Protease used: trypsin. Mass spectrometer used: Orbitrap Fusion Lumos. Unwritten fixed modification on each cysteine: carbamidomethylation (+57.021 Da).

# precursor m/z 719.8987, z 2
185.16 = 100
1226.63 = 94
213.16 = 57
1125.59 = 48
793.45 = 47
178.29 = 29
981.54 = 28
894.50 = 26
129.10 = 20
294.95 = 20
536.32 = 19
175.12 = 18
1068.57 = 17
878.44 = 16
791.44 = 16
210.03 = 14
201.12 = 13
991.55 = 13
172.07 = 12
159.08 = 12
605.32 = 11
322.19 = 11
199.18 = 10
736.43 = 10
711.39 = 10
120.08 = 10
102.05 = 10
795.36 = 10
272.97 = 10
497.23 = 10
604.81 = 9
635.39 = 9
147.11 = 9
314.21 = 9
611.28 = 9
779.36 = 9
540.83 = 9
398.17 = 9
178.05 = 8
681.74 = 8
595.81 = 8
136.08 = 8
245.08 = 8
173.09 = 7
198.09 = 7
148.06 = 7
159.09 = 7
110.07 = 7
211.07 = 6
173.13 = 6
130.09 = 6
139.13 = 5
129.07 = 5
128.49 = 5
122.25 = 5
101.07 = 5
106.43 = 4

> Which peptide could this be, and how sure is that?
IVTGSSTGTVTIFR
Confidence in the match: 0.99

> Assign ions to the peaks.
immonium F 120.08; internal TG 159.08; internal VT-CO 173.13; y1+ 175.12; a2+ 185.16; internal VT 201.12; b2+ 213.16; b3+ 314.21; y2+ 322.19; y4+ 536.32; y12-H2O++ 604.81; y12-H2O++ 13C 605.32; y5+ 635.39; precursor-NH3++ 711.39; y6+ 736.43; y7+ 793.45; y8+ 894.50; y9+ 981.54; y10+ 1068.57; y11+ 1125.59; y12+ 1226.63

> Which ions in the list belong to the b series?
b2 and b3.

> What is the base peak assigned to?
The m/z 185.16 peak is a2+, meaning the first 2 residues (IV), charge 1+, minus CO.

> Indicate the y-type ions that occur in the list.
y1, y2, y4, y5, y6, y7, y8, y9, y10, y11 and y12.